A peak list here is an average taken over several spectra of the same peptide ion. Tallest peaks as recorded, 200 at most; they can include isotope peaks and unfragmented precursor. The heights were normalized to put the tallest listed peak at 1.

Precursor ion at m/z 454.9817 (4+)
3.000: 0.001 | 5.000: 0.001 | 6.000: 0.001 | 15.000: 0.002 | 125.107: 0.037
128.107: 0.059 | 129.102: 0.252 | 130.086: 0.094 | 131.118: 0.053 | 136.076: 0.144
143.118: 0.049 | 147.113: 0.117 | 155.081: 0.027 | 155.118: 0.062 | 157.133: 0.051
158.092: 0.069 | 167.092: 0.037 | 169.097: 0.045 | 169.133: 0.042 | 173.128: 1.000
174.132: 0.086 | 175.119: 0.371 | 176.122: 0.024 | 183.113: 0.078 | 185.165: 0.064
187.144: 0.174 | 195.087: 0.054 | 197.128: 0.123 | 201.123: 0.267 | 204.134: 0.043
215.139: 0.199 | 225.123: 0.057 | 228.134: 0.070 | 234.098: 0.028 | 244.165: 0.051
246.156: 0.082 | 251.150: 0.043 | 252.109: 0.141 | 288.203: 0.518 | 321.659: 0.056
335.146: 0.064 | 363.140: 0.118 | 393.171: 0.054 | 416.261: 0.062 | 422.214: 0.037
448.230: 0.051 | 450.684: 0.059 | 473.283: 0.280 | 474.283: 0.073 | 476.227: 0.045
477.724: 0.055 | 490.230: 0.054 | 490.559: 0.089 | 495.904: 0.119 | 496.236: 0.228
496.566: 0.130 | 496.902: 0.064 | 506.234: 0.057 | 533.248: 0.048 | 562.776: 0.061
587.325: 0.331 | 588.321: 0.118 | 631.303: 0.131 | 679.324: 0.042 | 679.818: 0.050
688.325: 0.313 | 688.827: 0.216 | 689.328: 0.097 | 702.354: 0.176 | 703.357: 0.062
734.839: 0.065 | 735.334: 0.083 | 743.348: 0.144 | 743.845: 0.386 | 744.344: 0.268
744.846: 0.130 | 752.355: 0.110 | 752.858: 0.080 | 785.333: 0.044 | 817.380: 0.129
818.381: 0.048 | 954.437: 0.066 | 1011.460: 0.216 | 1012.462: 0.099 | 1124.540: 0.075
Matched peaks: 158.092 [y1-NH3]; 167.092 [int. GH-CO]; 173.128 [a2]; 174.132 [a2 isotope]; 175.119 [y1]; 176.122 [y1 isotope]; 183.113 [b2-H2O]; 195.087 [int. GH]; 201.123 [b2]; 228.134 [int. GGI]; 246.156 [y2]; 251.150 [int. HL]; 252.109 [int. GGH]; 416.261 [y4]; 473.283 [y5]; 474.283 [y5 isotope]; 477.724 [y9++]; 506.234 [y10++]; 562.776 [y11++]; 587.325 [y6]; 588.321 [y6 isotope]; 631.303 [y12++]; 679.324 [y14-H2O++]; 679.818 [y14-NH3++]; 688.325 [y14++]; 688.827 [y14++ isotope]; 689.328 [y14++ 2nd isotope]; 702.354 [y7]; 703.357 [y7 isotope]; 743.348 [y15-H2O++]; 743.845 [y15-NH3++]; 744.344 [y15-NH3++ isotope]; 744.846 [y15-NH3++ 2nd isotope]; 752.355 [y15++]; 752.858 [y15++ isotope]; 817.380 [y8]; 818.381 [y8 isotope]; 954.437 [y9]; 1011.460 [y10]; 1012.462 [y10 isotope]; 1124.540 [y11]
Peptide candidates: {"LSIQGGHLGHDN[Deamidated]NGGIAR": "tentative, 55%", "LSIQGGHLGHDNN[Deamidated]GGIAR": "tentative, 45%"}
Positional isomers that this scan does not fully resolve.
Source protein: Antigen 43 (flu, P39180); Residues: 746-763

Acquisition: Material from Escherichia coli was analysed. Frag. method: HCD.